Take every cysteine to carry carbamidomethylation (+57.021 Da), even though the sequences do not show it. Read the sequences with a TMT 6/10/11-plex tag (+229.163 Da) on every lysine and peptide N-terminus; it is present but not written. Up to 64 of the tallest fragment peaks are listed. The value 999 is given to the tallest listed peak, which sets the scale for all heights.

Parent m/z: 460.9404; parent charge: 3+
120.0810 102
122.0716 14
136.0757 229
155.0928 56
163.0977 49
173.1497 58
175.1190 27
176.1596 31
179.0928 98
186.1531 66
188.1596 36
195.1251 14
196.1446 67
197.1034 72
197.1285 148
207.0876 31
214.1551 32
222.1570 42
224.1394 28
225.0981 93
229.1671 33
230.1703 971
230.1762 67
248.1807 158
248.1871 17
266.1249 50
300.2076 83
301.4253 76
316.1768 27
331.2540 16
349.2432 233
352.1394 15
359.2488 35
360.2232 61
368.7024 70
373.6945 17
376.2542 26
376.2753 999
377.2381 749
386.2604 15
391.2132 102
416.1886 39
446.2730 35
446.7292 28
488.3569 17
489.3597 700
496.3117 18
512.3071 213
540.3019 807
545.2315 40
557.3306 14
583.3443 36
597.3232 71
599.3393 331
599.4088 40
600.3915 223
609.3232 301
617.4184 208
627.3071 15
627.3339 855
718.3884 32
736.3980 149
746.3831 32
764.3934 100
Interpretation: FYSHQLK (0.99)
Modified residues: only the fixed ones
Elemental formula: C60[13C]8H103N13[15N]2O15
Backbone bonds with an ion: 6 of 6
Organism: Mus musculus
Measured neutral mass: 1379.799 Da
Peak identities: y1 = 376.2753; intact tag = 230.1703; b3 = 627.3339; b2 = 540.3019; b1 = 377.2381; y2 = 489.3597; a3 = 599.3393; b3-18 = 609.3232; a1 = 349.2432; immonium Y = 136.0757; y3-17 = 600.3915; a2 = 512.3071; y3 = 617.4184; a4 = 736.3980; immonium F = 120.0810; b4 = 764.3934; internal SH = 225.0981; internal SH-28 = 197.1034; internal HQ = 266.1249; y3-18 = 599.4088; y1-17 = 359.2488; b4-18 = 746.3831; internal SH-18 = 207.0876; b5^2+ = 446.7292; b4-18^2+ = 373.6945

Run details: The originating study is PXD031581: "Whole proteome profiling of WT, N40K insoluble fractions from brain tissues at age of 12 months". organism=Mus musculus. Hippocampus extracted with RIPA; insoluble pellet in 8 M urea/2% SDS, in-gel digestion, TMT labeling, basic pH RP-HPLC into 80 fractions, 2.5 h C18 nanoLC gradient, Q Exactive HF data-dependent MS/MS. Experimental condition: run type: fraction series; material: hippocampus; time: 12 months of age; extract: RIPA-insoluble fraction (8 M urea, 2% SDS); tmt mix: wild type and N40K transgenic; fraction: 30. Protein cleavage by trypsin. The instrument was Q Exactive HF, and the fragmentation method was HCD.